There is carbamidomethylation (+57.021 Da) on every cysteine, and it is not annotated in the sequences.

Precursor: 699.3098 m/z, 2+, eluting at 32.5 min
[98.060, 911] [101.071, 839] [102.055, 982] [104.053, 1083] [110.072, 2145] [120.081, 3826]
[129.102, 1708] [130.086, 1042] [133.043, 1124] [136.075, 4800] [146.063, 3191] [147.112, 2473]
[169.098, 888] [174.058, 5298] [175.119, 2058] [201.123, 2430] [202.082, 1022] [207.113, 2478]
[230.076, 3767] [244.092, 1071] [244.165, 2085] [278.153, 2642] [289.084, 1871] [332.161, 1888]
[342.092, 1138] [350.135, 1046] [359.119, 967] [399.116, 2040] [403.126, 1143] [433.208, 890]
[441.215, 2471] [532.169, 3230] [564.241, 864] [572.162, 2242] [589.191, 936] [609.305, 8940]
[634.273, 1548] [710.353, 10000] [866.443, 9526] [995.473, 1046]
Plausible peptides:
1. [+42.0106]-MDNEGVTPAYMK (confident, 99%)
Mods: acetylation on the N-terminus
Precursor mass error: +3.4 ppm
Intensity explained: 77%
Backbone bonds with an ion: 10 of 11
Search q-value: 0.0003
Matched peaks: 710.353 is y6+; 866.443 is y8+; 609.305 is y5+; 174.058 is b1+; 136.075 is Imm-Y; 230.076 is int(DN); 532.169 is b4+; 146.063 is a1+; 278.153 is y2+; 147.112 is y1+; 441.215 is y3+; 201.123 is int(VT); 572.162 is b5-NH3+; 332.161 is int(PAY); 289.084 is b2+; 129.102 is y1-H2O+; 403.126 is b3+; 104.053 is Imm-M; 244.092 is int(NE); 130.086 is y1-NH3+; 202.082 is int(DN-CO); 102.055 is Imm-E; 359.119 is int(DNE); 589.191 is b5+; 433.208 is int(TPAY); 169.098 is int(PA)

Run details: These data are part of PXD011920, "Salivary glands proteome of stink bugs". Sample conditions: material: salivary glands (mature females); extract: soluble protein, trypsin digest. Proteins were proteolysed with trypsin. Note that the instrument was Q Exactive Plus.